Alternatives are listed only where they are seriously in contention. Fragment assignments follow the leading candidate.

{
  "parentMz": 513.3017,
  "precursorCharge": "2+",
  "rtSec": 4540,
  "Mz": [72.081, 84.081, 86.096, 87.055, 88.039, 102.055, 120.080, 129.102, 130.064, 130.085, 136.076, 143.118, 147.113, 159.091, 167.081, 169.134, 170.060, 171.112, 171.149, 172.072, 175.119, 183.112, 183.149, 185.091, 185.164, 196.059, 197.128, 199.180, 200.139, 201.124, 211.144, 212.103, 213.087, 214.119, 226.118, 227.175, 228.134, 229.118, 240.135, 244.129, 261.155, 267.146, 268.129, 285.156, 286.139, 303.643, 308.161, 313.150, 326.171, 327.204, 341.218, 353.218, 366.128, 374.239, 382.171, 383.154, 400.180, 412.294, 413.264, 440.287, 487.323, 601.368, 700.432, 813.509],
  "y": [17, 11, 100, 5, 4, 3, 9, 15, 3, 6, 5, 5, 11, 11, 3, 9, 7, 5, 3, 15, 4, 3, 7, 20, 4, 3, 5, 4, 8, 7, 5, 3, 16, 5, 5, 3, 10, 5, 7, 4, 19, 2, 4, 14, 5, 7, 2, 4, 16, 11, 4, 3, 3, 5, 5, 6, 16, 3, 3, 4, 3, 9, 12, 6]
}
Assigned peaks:
V immonium: 72.081
K-17 immonium: 84.081
L/I immonium: 86.096
N immonium: 87.055
a1: 88.039
y1-18: 129.102
y1-17: 130.085
y1: 147.113
internal PL-28: 183.149
a2: 185.091
internal LI-28: 199.180
internal NL-28: 200.139
internal PL: 211.144
b2: 213.087
internal VN: 214.119
internal LI: 227.175
internal NL: 228.134
y2-17: 244.129
y2: 261.155
b3-18: 308.161
b3: 326.171
internal LVN: 327.204
internal NLI: 341.218
y3: 374.239
internal LVNL: 440.287
y4: 487.323
y5: 601.368
y6: 700.432
Proposed peptide: DPLVNLINK
Est. probability: 0.99
Not ruled out: none found
PTMs: none | Chemical formula: C46H80N12O14 | Monoisotopic mass: 1024.5917 Da | From protein: Scavenger receptor class B member 1 (SCARB1, Q8WTV0) | Location: 185-193 | Organism: Homo sapiens

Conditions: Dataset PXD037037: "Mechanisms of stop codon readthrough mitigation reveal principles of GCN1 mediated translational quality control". The study covers Caenorhabditis elegans and Homo sapiens. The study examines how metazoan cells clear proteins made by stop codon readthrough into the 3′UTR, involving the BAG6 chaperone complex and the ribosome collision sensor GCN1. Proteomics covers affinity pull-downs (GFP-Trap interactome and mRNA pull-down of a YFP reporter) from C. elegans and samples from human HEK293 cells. Digestion: trypsin. Fragmentation: HCD; instrument: Q Exactive HF.